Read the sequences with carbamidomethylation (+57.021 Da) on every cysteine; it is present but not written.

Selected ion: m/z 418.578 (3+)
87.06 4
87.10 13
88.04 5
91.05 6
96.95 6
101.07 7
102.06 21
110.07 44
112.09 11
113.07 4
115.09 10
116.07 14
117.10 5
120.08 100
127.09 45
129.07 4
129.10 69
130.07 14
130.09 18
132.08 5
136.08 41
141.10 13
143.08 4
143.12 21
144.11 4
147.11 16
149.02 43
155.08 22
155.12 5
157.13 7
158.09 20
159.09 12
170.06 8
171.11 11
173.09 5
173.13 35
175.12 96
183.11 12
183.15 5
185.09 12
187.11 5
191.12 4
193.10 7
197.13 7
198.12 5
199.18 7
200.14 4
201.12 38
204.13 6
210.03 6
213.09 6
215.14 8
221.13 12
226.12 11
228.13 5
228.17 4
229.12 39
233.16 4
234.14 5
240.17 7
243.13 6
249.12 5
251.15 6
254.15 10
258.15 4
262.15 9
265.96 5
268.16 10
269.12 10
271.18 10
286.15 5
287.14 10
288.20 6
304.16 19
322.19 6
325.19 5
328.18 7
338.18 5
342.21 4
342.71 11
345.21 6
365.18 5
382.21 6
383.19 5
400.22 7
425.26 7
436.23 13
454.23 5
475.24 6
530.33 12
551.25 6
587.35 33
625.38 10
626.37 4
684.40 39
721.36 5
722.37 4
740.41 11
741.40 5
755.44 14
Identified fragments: immonium E 102.06, immonium R-NH3 112.09, y1-NH3 158.09, y1 175.12, a2 201.12, internal-APG 226.12, b2 229.12, internal-PGI 268.16, y2-H2O 286.15, y2-NH3 287.14, y2 304.16, b6-H2O^2 325.19, b3 328.18, internal-VK[Carbamyl]A 342.21, y6^2 342.71, y3-NH3 400.22, y4 530.33, y5 587.35, y6 684.40, y7 755.44
Shortlist:
  VEVK[Carbamyl]APGIIER [90%]
Molecular formula: C55H96N16O17 | Theoretical neutral mass: 1252.7139 Da | Matched intensity: 31% | Bonds covered: 8 of 10 | Order not shown by the fragments: V1-E2

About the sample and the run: Proteolysis: trypsin. Acquired with HCD fragmentation.